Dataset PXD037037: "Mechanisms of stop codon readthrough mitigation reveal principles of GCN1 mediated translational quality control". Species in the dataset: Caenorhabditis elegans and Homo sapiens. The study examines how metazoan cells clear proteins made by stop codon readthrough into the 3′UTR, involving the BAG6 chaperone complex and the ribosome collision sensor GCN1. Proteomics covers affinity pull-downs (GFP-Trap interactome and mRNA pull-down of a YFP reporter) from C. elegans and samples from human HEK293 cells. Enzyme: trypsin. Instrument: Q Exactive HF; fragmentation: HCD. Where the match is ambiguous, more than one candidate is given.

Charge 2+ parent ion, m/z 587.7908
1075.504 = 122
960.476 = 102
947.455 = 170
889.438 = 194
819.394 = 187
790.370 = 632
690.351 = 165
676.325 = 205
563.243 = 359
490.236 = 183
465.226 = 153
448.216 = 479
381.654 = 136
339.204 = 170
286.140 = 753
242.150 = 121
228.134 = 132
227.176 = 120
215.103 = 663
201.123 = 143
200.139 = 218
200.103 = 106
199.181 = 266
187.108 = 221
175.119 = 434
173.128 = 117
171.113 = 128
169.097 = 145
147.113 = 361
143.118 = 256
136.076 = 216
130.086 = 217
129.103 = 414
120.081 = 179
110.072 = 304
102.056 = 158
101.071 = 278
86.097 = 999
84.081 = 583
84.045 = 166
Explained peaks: 175.119 [y1], 448.216 [y4], 563.243 [y5], 676.325 [y6], 790.370 [y7], 889.438 [y8], 960.476 [y9], 1075.504 [y10], 215.103 [b2], 286.140 [b3], 187.108 [a2], 143.118 [int. AV-28], 171.113 [int. AV], 200.139 [int. NI-28], 228.134 [int. NI], 84.045 [Imm-E-18], 86.097 [Imm-L/I], 102.056 [Imm-E]
Likeliest peptide: VDAVNIDGSER
ID confidence: confident, 99%
Calculated monoisotopic mass: 1173.5626 Da
Error: +3.8 ppm
Intensity explained: 57%
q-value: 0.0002
From protein: Low-density lipoprotein receptor-related protein (lrp-1, Q04833)
Position in protein: 4400-4410
Organism: Caenorhabditis elegans
Looks chimeric with: ILQESLGGNSR, charge 2, m/z 587.32; its peaks: 227.176 [b2], 490.236 [y5], 690.351 [y7], 819.394 [y8], 947.455 [y9]